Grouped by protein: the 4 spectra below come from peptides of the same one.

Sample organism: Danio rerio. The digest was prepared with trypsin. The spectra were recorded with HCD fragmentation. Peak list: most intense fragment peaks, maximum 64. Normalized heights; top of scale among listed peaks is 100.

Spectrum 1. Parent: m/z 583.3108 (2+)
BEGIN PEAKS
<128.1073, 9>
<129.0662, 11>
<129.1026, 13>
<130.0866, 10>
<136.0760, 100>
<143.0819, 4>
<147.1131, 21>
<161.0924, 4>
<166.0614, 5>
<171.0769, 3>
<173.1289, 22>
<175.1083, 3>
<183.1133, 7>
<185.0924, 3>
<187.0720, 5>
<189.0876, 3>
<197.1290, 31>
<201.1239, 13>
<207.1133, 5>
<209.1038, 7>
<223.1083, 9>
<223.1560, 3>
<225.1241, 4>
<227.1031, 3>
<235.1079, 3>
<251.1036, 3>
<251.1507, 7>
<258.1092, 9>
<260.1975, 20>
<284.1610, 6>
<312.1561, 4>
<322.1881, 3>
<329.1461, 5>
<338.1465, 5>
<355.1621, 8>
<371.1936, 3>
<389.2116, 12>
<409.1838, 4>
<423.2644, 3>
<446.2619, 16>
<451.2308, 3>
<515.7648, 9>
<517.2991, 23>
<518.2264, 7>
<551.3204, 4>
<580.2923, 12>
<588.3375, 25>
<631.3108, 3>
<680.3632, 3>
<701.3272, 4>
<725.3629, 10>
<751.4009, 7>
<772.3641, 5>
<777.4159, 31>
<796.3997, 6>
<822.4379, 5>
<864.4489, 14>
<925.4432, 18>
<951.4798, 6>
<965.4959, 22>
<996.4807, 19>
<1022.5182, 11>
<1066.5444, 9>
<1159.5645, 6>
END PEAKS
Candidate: VTTSPEQYIK
Match probability: 99%
Peaks accounted for: y(1) +K (147.1131), y(2) +I (260.1975), y(3) +Y (423.2644), y(4) +Q (551.3204), y(5) +E (680.3632), y(6) +P (777.4159), y(6)^2 (389.2116), y(7) +S (864.4489), y(8) +T (965.4959), y(9) +T (1066.5444), b(2) +VT (201.1239), y(1)-H2O (129.1026), y(1)-NH3 (130.0866), b(2)-H2O (183.1133), b(3)-H2O (284.1610), b(4)-H2O (371.1936), a(2) (173.1289), internal TS-CO (161.0924), internal TS-H2O (171.0769), internal SP (185.0924), internal TS (189.0876), internal PE (227.1031), internal EQ (258.1092), internal PEQ (355.1621), internal PEQY (518.2264), internal PEQYI (631.3108), immonium Y (136.0760)

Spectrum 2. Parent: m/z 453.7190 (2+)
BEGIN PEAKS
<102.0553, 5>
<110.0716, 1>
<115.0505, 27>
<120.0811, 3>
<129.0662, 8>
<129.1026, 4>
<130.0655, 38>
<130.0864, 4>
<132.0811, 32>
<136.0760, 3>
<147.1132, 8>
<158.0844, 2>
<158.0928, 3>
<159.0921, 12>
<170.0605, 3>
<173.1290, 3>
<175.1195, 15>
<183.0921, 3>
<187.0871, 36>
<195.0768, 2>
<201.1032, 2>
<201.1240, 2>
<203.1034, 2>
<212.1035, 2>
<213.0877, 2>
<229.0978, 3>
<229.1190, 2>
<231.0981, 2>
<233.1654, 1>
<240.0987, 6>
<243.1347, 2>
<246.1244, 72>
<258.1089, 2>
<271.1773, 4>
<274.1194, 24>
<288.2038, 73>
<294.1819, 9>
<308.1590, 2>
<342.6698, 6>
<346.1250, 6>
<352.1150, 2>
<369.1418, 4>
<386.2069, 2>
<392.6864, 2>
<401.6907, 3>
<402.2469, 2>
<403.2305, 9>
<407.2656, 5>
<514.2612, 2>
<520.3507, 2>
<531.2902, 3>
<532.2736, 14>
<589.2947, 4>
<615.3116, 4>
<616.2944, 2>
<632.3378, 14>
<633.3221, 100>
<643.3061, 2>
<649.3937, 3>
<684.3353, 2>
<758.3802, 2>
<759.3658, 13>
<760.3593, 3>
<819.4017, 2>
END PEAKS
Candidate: SWTEN[Deamidated]LR
Match probability: 99%
Peaks accounted for: y(1) +R (175.1195), y(2) +L (288.2038), y(3) +N[Deamidated] (403.2305), y(4) +E (532.2736), y(5) +T (633.3221), y(6) +W (819.4017), b(2) +SW (274.1194), y(1)-NH3 (158.0928), y(2)-NH3 (271.1773), y(3)-NH3 (386.2069), y(4)-H2O (514.2612), y(5)-H2O (615.3116), y(5)-NH3 (616.2944), y(5)-H2O^2 (308.1590), y(6)-NH3^2 (401.6907), a(2) (246.1244), internal N[Deamidated]L-CO (201.1240), internal TE-CO (203.1034), internal TE-H2O (213.0877), internal N[Deamidated]L (229.1190), internal TE (231.0981), internal TEN[Deamidated] (346.1250), immonium E (102.0553), immonium W (159.0921)

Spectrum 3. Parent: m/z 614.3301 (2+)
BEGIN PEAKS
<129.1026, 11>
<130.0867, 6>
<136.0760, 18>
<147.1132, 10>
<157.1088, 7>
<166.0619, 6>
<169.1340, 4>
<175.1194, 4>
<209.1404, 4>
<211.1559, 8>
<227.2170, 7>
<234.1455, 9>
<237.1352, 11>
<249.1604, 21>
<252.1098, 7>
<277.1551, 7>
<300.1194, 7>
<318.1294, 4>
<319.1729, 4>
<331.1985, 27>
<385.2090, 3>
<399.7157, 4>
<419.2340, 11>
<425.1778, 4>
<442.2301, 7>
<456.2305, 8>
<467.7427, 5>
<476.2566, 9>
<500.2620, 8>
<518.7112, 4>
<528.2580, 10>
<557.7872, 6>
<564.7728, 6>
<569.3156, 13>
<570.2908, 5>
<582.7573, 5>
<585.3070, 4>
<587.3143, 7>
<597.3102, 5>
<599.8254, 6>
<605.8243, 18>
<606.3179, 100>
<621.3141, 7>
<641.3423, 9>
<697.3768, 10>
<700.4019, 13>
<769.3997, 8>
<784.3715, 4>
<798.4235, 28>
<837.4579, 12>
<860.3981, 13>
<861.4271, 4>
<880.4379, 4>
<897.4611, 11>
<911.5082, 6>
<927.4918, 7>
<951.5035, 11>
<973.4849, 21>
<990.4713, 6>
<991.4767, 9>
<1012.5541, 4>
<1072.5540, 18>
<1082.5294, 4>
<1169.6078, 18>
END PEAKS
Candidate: LYNHIQQPSK
Match probability: 99%
Peaks accounted for: y(1) +K (147.1132), y(2) +S (234.1455), y(3) +P (331.1985), y(5) +QQ (587.3143), y(6) +I (700.4019), y(7) +H (837.4579), y(7)^2 (419.2340), y(8) +N (951.5035), y(8)^2 (476.2566), y(9)^2 +Y (557.7872), b(2) +LY (277.1551), b(4) +NH (528.2580), b(5) +I (641.3423), b(6) +Q (769.3997), b(7) +Q (897.4611), y(1)-H2O (129.1026), y(1)-NH3 (130.0867), y(4)-NH3 (442.2301), y(5)-NH3 (570.2908), y(8)-NH3^2 (467.7427), b(7)-NH3 (880.4379), a(2) (249.1604), a(4) (500.2620), immonium Y (136.0760)

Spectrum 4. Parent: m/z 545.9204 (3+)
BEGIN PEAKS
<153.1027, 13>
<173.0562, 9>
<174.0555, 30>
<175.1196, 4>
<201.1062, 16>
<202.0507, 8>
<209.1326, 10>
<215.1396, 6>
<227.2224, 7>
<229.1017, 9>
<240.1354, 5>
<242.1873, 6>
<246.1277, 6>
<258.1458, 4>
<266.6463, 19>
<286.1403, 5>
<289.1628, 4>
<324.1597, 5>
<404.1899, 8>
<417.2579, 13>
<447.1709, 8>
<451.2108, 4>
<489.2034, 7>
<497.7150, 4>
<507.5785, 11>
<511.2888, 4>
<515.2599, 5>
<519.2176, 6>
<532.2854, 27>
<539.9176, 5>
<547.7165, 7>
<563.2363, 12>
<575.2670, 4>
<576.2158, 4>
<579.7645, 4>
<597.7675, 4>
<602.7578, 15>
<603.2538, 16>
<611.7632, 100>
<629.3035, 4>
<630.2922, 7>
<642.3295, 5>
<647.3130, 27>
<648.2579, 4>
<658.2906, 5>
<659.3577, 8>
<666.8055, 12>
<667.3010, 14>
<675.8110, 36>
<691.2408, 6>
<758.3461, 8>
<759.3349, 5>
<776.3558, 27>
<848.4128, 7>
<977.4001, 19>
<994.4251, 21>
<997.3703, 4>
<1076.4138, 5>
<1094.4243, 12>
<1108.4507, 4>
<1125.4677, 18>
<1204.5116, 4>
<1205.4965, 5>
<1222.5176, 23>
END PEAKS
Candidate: DGIKPMW[Dioxidation]EDDRNK
Match probability: 90%
Peaks accounted for: y(3) +RNK (417.2579), y(3)^2 (209.1326), y(4) +D (532.2854), y(4)^2 (266.6463), y(5) +D (647.3130), y(5)^2 (324.1597), y(6) +E (776.3558), y(7) +W[Dioxidation] (994.4251), y(7)^2 (497.7150), y(8) +M (1125.4677), y(8)^2 (563.2363), y(9) +P (1222.5176), y(9)^2 (611.7632), y(10)^2 +K (675.8110), y(12)^3 +GI (507.5785), b(2) +DG (173.0562), b(3) +I (286.1403), b(5) +KP (511.2888), b(6) +M (642.3295), y(4)-NH3 (515.2599), y(5)-H2O (629.3035), y(5)-NH3 (630.2922), y(6)-H2O (758.3461), y(6)-NH3 (759.3349), y(7)-NH3 (977.4001), y(7)-NH3^2 (489.2034), y(9)-H2O (1204.5116), y(9)-NH3 (1205.4965), y(9)-H2O^2 (602.7578), y(9)-NH3^2 (603.2538), y(10)-H2O^2 (666.8055), y(10)-NH3^2 (667.3010), a(3) (258.1458), parent-H2O^3 (539.9176), internal PM-CO (201.1062), internal PM (229.1017), internal IK (242.1873), internal PMW[Dioxidation] (447.1709), internal KPMW[Dioxidation] (575.2670), internal PMW[Dioxidation]E (576.2158), internal PMW[Dioxidation]ED (691.2408)

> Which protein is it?
Eukaryotic translation initiation factor 4E family member 1c isoform X1 (eif4e1c, A0AC58H109).

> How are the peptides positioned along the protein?
VTTSPEQYIK (40-49), SWTENLR (68-74), LYNHIQQPSK (88-97), DGIKPMWEDDRNK (109-121).

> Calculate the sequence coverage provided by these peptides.
Residue count: 40 covered of 264 total (15%).